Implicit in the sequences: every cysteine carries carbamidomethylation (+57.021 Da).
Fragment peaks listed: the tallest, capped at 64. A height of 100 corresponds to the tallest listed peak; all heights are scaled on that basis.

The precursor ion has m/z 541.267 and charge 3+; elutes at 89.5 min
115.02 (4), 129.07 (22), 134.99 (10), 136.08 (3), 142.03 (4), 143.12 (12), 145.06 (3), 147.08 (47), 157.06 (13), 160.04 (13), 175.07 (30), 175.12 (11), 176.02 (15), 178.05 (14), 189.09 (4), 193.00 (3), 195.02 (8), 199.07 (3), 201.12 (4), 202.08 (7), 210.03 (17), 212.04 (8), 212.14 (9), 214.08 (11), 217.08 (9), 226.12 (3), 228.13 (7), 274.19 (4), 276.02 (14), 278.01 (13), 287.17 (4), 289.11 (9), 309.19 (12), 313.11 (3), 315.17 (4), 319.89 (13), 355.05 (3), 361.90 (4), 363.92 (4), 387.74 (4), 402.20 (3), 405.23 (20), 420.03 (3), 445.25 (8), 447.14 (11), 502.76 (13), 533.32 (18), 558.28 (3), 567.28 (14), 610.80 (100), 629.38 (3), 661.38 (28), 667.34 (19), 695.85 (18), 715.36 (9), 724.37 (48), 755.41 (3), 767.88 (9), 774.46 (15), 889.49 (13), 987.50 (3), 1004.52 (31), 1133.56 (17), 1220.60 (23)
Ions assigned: 175.12 y1+ +R, 274.19 y2+ +V, 405.23 y3+ +M, 533.32 y4+ +K, 661.38 y5+ +Q, 774.46 y6+ +I, 387.74 y6++, 889.49 y7+ +D, 445.25 y7++, 1004.52 y8+ +D, 502.76 y8++, 1133.56 y9+ +E, 567.28 y9++, 1220.60 y10+ +S, 610.80 y10++, 667.34 y11++ +L, 695.85 y12++ +G, 724.37 y13++ +G, 767.88 y14++ +S, 175.07 b2+ +SS, 289.11 b4+ +GG, 402.20 b5+ +L, 558.28 y9-H2O++, 715.36 y13-H2O++, 157.06 b2-H2O+, 214.08 b3-H2O+, 147.08 a2+, 145.06 int. SG, 189.09 int. SE-CO, 199.07 int. SE-H2O, 201.12 int. LS, 202.08 int. SGG, 217.08 int. SE, 228.13 int. GGL, 315.17 int. SGGL, 447.14 int. SEDD
Interpretation: SSGGLSEDDIQKMVR
Assignment confidence: firm, 99%
Close rivals: none close
Modifications: none
Elemental formula: C65H112N20O26S
Calculated mass: 1620.7777 Da
Neutral mass: 1620.779 Da

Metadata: Sample origin: Arabidopsis thaliana. Conditions of this sample: material: purified mitochondria from flowers; dose: 100 mM KCl. Enzyme used for proteolysis: trypsin. Instrument used: Q Exactive.